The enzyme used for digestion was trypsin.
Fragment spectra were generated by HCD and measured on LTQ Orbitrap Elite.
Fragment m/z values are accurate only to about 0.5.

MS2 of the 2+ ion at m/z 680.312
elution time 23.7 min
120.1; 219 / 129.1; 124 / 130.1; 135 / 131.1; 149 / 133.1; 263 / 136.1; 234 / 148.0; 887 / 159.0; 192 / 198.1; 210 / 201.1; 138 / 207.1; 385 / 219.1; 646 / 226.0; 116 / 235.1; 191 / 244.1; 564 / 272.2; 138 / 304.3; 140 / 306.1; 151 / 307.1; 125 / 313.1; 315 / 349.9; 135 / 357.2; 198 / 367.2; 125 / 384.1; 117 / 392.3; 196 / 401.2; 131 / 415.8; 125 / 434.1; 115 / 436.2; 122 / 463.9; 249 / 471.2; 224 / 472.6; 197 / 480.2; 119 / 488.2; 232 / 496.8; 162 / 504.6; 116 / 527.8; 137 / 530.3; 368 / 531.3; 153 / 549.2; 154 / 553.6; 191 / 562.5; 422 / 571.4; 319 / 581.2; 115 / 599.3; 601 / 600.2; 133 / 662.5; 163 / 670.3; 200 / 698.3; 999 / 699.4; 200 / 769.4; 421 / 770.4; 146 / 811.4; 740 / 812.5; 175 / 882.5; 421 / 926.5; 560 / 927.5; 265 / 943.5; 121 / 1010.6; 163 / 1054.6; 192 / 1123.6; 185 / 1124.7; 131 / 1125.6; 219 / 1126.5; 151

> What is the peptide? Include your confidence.
AFDHQVLDQSAE
ID confidence: 99%
Competing matches: none in contention

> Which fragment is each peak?
b6 at 698.3 | y1 at 148.0 | b7 at 811.4 | y2 or b2 at 219.1 | b5 at 599.3 | b8 at 926.5 | y10 2+ or b10 2+ at 571.4 | b8 isotope at 927.5 | b4 at 471.2 | immonium F at 120.1 | b6 isotope at 699.4 | a6 at 670.3 | b9 at 1054.6 | b10-H2O at 1123.6 | b7 isotope at 812.5 | y5 at 549.2 | y3 or a3 at 306.1 | b2-H2O or y2-H2O at 201.1 | y1-H2O at 130.1 | b5 isotope at 600.2 | b10-H2O isotope at 1124.7 | y4 at 434.1 | b5-H2O at 581.2